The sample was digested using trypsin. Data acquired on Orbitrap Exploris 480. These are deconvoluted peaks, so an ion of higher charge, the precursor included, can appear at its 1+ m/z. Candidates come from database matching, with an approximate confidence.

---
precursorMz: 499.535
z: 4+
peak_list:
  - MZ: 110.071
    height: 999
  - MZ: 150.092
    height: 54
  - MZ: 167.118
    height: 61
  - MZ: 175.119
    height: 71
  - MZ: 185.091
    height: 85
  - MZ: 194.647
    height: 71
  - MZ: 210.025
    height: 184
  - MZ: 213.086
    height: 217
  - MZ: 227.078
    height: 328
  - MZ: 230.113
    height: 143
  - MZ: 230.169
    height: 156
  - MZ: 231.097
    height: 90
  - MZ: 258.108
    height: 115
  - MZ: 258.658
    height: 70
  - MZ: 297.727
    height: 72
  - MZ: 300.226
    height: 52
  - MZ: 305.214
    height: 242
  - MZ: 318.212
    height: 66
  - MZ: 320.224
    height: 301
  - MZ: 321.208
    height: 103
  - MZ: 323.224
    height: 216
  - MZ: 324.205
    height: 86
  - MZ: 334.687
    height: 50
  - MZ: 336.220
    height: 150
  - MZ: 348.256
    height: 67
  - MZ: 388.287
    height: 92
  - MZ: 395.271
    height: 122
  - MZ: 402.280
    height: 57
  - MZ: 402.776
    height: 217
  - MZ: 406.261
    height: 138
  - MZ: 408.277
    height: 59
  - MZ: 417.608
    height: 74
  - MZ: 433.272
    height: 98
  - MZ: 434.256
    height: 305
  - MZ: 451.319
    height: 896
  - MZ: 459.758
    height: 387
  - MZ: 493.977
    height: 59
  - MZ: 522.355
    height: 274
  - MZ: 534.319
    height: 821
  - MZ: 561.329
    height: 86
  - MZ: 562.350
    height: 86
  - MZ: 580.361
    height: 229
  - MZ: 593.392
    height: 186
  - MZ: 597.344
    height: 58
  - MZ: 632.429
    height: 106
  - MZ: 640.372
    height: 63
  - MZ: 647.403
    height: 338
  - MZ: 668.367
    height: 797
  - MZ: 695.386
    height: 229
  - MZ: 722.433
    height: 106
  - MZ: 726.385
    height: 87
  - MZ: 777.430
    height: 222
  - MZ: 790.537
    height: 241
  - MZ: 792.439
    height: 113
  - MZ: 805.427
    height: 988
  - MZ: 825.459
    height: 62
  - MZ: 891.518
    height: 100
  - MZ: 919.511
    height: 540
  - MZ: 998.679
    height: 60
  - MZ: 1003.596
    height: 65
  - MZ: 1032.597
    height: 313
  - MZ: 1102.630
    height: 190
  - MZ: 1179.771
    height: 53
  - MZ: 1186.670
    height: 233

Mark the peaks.
  451.319 y1 +K(tmtpro)
  580.361 y2 +E
  695.386 y3 +D
  792.439 y4 +P
  434.256 b1 +(tmtpro)-E
  668.367 b3 +PH
  334.687 b3^2+
  805.427 b4 +H
  459.758 b5^2+ +L
  1102.630 b7 +IA
  562.350 y2-H2O
  406.261 a1
  640.372 a3
  777.430 a4
  185.091 internal-PD-CO
  213.086 internal-PD
  110.071 imm H
  305.214 whole tag

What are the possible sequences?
{"(tmtpro)-EPHHLIATPDEK(tmtpro)": "99%"}

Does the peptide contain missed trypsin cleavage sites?
None were missed.

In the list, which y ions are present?
y1, y2, y3 and y4.

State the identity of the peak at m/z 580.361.
The peak at m/z 580.361 is assigned to y2, which represents the last 2 residues (EK), charge 1+.

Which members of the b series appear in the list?
b1, b3, b4, b5 and b7.